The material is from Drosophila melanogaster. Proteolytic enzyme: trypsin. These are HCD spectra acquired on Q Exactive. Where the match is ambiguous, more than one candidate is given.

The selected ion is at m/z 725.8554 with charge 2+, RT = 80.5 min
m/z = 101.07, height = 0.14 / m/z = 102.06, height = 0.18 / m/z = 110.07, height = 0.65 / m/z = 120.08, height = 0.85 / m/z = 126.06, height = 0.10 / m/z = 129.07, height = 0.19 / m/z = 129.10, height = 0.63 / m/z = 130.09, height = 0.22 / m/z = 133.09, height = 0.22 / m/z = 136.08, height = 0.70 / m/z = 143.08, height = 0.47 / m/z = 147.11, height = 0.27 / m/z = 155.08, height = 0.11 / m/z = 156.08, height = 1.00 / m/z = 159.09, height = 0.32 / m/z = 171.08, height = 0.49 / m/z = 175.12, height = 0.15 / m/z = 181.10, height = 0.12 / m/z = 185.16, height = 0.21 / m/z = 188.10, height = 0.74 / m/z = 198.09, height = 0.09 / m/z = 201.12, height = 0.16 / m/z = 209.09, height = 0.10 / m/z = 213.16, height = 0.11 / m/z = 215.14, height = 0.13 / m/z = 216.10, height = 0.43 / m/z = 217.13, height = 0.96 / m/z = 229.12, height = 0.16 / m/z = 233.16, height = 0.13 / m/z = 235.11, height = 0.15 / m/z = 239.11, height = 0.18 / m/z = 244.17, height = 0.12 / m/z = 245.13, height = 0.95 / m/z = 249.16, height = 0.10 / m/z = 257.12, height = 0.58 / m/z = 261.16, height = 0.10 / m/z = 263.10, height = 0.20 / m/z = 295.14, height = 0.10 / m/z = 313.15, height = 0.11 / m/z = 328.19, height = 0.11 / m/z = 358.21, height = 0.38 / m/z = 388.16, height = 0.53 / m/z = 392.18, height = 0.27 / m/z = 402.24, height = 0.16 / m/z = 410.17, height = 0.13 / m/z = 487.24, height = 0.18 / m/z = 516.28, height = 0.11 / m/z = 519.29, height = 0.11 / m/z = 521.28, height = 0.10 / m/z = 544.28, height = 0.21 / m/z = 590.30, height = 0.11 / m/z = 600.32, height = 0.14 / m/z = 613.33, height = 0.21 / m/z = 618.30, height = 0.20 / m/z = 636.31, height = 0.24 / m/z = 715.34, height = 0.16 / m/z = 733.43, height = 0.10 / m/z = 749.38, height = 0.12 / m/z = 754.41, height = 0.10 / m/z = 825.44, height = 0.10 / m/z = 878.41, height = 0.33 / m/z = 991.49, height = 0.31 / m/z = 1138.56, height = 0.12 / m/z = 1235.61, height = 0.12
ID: NTPFLYDLVMTH - 0.99
Chemical formula: C67H99N15O19S | Calculated mass: 1449.6962 Da | Taxon: Drosophila melanogaster | Residues the ladder does not order: N1-T2
Ion assignments:
156.08,y1
257.12,y2
388.16,y3
487.24,y4
600.32,y5
715.34,y6
878.41,y7
991.49,y8
1138.56,y9
1235.61,y10
216.10,b2
313.15,b3
239.11,y2-H2O
198.09,b2-H2O
295.14,b3-H2O
188.10,a2
185.16,internal LV-CO
201.12,internal DL-CO
213.16,internal LV
217.13,internal PF-CO
229.12,internal DL
233.16,internal FL-CO
245.13,internal PF
261.16,internal FL
328.19,internal DLV
358.21,internal PFL
392.18,internal LYD
521.28,internal PFLY
636.31,internal PFLYD
749.38,internal PFLYDL
110.07,Imm-H
120.08,Imm-F
136.08,Imm-Y